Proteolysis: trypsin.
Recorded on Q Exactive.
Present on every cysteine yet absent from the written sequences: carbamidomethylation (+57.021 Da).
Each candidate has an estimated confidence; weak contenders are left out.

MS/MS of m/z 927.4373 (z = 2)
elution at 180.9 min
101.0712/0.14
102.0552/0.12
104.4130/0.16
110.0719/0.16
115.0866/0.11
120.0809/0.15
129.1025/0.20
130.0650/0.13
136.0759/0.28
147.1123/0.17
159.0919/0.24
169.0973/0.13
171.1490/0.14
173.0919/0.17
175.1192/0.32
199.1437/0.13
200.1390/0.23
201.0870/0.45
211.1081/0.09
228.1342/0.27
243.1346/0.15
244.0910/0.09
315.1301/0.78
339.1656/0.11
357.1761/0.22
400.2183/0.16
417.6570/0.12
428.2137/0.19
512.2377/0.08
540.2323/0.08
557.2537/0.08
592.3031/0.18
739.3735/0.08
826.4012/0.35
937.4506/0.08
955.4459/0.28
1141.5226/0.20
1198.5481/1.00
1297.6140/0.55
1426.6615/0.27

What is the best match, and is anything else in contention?
AENLEVGWESFGTTSAR, 99%

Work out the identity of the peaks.
1198.5481 y11, 315.1301 b3, 1297.6140 y12, 201.0870 b2, 826.4012 y8, 175.1192 y1, 955.4459 y9, 1426.6615 y13, 228.1342 internal NL, 159.0919 immonium W, 200.1390 internal NL-CO, 357.1761 internal ENL, 1141.5226 y10, 428.2137 b4, 592.3031 y6, 173.0919 a2, 400.2183 a4, 120.0809 immonium F, 243.1346 internal LE, 102.0552 immonium E, 339.1656 internal ENL-H2O, 244.0910 internal EN, 739.3735 y7, 540.2323 b5-NH3, 557.2537 b5